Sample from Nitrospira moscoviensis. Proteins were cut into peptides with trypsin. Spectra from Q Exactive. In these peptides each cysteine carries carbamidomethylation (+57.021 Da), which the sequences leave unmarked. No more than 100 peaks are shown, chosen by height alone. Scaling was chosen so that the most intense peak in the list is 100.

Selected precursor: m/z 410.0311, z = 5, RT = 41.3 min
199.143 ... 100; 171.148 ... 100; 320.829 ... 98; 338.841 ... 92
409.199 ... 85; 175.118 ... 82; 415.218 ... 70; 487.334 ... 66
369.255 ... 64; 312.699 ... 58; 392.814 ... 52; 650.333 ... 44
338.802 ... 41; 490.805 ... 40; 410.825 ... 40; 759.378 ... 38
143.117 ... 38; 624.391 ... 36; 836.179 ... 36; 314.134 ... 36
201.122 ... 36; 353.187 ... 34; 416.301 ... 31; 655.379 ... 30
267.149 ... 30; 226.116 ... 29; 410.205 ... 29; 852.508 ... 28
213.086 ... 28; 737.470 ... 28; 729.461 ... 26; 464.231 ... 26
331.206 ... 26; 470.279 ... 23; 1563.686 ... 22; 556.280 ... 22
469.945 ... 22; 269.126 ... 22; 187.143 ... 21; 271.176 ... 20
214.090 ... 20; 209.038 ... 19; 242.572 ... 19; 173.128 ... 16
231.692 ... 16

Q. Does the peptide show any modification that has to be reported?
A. No modification to report.

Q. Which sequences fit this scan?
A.
1. VVTDPQPDTLKDIHALKR, very strong

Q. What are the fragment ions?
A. 175.118 -> y1, 416.301 -> y3, 487.334 -> y4, 624.391 -> y5, 312.699 -> y5(2+), 737.470 -> y6, 852.508 -> y7, 490.805 -> y8(2+), 655.379 -> y11(2+), 199.143 -> b2, 415.218 -> b4, 171.148 -> a2, 173.128 -> internal-VT-CO, 201.122 -> internal-VT, 213.086 -> internal-DP, 226.116 -> internal-PQ, 314.134 -> internal-TDP

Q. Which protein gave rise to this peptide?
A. Magnesium transport protein CorA (corA, A0A0K2GKM9), residues 199 to 216.

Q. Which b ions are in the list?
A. b2 and b4.

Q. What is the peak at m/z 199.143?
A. m/z 199.143 is due to b2, that is, the first 2 residues (VV), charge 1+.

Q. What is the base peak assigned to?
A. What appears at m/z 199.143 is b2, namely the first 2 residues (VV), charge 1+.